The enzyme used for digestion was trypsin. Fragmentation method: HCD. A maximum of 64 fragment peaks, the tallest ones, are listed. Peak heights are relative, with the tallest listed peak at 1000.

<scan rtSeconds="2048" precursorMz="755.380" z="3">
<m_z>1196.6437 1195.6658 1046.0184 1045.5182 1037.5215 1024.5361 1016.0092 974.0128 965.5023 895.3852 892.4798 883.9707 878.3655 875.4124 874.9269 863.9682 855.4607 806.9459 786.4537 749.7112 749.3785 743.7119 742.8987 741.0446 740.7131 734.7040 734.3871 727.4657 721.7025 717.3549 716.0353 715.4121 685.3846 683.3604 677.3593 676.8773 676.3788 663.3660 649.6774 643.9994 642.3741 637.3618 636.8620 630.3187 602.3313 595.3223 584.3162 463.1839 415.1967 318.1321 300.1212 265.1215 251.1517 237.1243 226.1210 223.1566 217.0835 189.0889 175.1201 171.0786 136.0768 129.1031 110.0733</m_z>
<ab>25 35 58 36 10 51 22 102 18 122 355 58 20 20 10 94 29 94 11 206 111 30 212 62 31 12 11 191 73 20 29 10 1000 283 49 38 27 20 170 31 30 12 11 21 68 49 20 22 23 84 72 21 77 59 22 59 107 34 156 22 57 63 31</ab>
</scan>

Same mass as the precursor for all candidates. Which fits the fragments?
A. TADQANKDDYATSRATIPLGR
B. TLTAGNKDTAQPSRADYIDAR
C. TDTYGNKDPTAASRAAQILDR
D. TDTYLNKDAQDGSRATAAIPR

C, peptide TDTYGNKDPTAASRAAQILDR. How many b and y ions does each candidate match? 2 for A, 2 for B, 16 for C and 7 for D.

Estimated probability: 90%
Interpreted peaks: y13(2+) at 685.3846; y17(2+) at 892.4798; y19(3+) at 683.3604; y14(2+) at 742.8987; prec-NH3(3+) at 749.7112; y18(3+) at 649.6774; y1 at 175.1201; b8 at 895.3852; prec-H2O(3+) at 749.3785; b2 at 217.0835; y18(2+) at 974.0128; y15(2+) at 806.9459; y16(2+) at 863.9682; b3 at 318.1321; y20(3+) at 721.7025; b3-H2O at 300.1212; internal TY-CO at 237.1243; y17-NH3(2+) at 883.9707; b20(2+) iso1 at 1046.0184; Imm-Y at 136.0768; y19(2+) at 1024.5361; y13-NH3(2+) at 676.8773; b20(2+) at 1045.5182; a2 at 189.0889; y16-NH3(2+) at 855.4607; y13-H2O(2+) at 676.3788; internal GNKD at 415.1967; b4-H2O at 463.1839; internal TY at 265.1215; internal PTAASR at 584.3162; b8-NH3 at 878.3655; y18-NH3(2+) at 965.5023; y12(2+) iso1 at 637.3618; y14-NH3(2+) at 734.3871; y7 at 786.4537; y12(2+) at 636.8620; y6 at 715.4121; b17(2+) at 874.9269